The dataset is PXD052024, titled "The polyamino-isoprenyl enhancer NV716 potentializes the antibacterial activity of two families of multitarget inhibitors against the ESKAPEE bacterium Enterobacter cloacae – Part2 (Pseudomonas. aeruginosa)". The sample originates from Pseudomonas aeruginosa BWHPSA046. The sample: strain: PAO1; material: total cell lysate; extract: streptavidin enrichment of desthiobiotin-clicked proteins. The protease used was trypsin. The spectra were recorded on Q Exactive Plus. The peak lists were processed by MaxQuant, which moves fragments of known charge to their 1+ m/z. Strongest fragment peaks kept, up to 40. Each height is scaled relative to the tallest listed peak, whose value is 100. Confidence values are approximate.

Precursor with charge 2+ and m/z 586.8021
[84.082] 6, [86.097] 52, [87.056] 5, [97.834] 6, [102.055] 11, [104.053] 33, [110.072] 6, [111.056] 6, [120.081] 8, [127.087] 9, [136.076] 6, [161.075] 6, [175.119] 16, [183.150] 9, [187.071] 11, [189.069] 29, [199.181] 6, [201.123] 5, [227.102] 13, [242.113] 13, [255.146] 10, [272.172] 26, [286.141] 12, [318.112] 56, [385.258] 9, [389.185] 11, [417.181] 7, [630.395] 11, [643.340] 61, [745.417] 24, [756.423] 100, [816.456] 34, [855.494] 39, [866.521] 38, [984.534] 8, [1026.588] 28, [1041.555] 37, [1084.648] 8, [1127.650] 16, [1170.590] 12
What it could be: {"MGEVLEEIPR": 0.99}
Molecular formula: C50H85N13O17S; Error: -0.9 ppm; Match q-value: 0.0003
Ion assignments:
mz,ion
86.10,imm L/I
102.06,imm E
104.05,imm M
161.08,a2
175.12,y1
187.07,int. GE
189.07,b2
255.15,y2-NH3
272.17,y2
286.14,int. GEV
318.11,b3
385.26,y3
389.19,a4
417.18,b4
643.34,y5
756.42,y6
855.49,y7
984.53,y8
1041.56,y9